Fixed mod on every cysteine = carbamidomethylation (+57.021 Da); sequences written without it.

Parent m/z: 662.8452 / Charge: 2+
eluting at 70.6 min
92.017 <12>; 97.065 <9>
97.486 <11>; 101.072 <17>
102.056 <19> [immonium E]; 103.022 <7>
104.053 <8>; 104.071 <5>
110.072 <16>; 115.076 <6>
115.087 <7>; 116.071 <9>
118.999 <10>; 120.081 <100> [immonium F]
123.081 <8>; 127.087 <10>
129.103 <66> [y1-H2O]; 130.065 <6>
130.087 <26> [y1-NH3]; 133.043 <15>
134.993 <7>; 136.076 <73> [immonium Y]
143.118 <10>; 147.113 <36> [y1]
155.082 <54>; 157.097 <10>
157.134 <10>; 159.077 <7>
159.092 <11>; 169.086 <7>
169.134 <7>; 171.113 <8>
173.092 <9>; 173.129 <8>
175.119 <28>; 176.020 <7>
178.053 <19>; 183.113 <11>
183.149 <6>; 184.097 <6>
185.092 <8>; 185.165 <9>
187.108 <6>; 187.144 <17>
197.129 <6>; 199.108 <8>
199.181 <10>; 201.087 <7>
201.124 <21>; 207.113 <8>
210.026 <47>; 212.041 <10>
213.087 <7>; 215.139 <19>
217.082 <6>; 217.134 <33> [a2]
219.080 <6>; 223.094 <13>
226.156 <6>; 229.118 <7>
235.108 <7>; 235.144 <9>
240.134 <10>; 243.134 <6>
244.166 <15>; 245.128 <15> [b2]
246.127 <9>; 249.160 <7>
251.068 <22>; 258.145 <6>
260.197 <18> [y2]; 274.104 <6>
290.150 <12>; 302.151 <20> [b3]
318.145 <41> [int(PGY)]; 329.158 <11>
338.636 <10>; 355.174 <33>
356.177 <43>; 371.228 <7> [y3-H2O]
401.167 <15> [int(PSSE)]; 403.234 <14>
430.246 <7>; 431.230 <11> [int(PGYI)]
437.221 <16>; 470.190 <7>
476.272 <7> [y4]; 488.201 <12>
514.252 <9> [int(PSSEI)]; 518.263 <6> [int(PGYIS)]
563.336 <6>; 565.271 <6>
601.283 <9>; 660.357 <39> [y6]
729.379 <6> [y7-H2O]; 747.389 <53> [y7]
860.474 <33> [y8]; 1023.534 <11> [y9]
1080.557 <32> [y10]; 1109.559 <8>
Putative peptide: FPGYISPSSEIK, highly likely
Mods: none
Theoretical neutral mass: 1323.6711 Da
Backbone bonds with an ion: 8 of 11
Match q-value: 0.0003

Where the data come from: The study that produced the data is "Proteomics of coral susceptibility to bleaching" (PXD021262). Digestion enzyme: trypsin. Fragment spectra were generated by HCD and measured on Q Exactive.